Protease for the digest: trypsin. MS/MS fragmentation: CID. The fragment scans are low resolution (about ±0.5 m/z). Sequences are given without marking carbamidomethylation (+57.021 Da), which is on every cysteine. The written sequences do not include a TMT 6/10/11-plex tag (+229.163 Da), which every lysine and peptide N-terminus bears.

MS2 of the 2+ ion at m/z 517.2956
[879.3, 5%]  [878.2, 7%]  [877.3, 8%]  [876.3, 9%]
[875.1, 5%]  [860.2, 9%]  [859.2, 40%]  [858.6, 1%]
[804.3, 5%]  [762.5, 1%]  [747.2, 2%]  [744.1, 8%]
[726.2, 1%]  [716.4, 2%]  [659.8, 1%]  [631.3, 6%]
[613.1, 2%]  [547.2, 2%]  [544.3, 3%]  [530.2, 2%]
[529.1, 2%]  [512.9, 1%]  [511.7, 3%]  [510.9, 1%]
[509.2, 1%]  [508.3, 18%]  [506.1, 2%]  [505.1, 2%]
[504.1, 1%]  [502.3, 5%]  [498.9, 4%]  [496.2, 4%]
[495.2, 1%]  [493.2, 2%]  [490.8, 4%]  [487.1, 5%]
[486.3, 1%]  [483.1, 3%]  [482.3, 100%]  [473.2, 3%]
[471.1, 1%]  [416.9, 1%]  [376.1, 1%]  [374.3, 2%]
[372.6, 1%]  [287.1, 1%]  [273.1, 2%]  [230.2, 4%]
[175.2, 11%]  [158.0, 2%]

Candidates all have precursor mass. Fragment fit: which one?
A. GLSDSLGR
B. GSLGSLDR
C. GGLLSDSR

The answer is B, GSLGSLDR. Matched b and y ion counts: 7 for A, 10 for B and 5 for C.

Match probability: 99%
Matched peaks: 175.2 is y1; 487.1 is b3; 544.3 is b4; 631.3 is b5; 744.1 is b6; 859.2 is b7; 273.1 is y2-NH3; 473.2 is y4-NH3; 508.3 is precursor-H2O²⁺; 860.2 is b7 isotope